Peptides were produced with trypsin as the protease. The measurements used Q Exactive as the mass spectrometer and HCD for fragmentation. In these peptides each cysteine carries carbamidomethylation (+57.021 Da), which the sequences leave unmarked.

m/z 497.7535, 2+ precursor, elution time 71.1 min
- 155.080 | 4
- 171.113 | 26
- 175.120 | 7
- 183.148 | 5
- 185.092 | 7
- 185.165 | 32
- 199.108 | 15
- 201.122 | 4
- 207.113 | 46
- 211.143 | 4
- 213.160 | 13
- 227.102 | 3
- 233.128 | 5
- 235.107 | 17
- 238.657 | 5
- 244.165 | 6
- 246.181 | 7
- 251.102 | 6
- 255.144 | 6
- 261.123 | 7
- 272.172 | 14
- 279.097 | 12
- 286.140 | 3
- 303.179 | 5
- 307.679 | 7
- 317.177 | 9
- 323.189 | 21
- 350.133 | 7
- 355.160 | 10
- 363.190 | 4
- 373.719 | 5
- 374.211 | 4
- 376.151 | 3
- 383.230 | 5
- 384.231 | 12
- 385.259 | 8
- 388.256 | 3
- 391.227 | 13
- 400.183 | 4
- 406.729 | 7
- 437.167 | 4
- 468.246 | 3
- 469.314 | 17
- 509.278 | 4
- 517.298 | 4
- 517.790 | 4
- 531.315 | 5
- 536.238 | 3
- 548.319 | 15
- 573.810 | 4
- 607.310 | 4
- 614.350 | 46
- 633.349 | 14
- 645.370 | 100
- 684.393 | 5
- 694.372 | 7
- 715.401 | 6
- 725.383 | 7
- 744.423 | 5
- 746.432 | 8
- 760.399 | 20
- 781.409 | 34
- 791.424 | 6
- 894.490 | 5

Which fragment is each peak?
y1 = 175.120, a2 = 207.113, b2 = 235.107, y2-NH3 = 255.144, y2 = 272.172, y5(2+) = 323.189, b3 = 350.133, internal YDP = 376.151, y3 = 385.259, y4 = 548.319, y5 = 645.370, y6 = 760.399

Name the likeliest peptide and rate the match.
1. AYDPYIPR - 99%

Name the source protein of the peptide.
D-3-phosphoglycerate dehydrogenase (serA, O67741), residues 169 to 176.